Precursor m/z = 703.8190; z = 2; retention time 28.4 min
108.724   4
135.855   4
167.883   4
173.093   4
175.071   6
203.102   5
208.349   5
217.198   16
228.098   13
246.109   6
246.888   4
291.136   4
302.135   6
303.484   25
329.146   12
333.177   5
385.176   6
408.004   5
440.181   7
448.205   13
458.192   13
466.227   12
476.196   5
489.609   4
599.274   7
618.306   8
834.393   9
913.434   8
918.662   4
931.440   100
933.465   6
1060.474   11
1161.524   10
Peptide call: SSATEPTDAVDGEK - almost certain, 99%
Mods: none
Molecular formula: C56H91N15O27
Precursor error: +1.8 ppm
Matched intensity: 69%
Cleavages seen: 8 of 13
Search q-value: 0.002
From protein: Anon1A4 (Df31, O16043)
Organism: Drosophila melanogaster
Specificity: one end was not made by the enzyme
Residues whose order the peaks leave open: T7-D8, A9-V10, G12-K14
Identified fragments:
- 173.093: int AT
- 175.071: b2
- 228.098: b3-H2O
- 246.109: b3
- 302.135: int ATE
- 329.146: b4-H2O
- 333.177: y3
- 448.205: y4
- 458.192: b5-H2O
- 466.227: y9++
- 476.196: b5
- 618.306: y6
- 834.393: y8
- 913.434: y9-H2O
- 931.440: y9
- 1060.474: y10
- 1161.524: y11

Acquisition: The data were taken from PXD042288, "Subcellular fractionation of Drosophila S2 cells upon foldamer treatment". Origin (species): Drosophila melanogaster. Digest: trypsin. Precursors were fragmented using HCD; instrument: Q Exactive HF.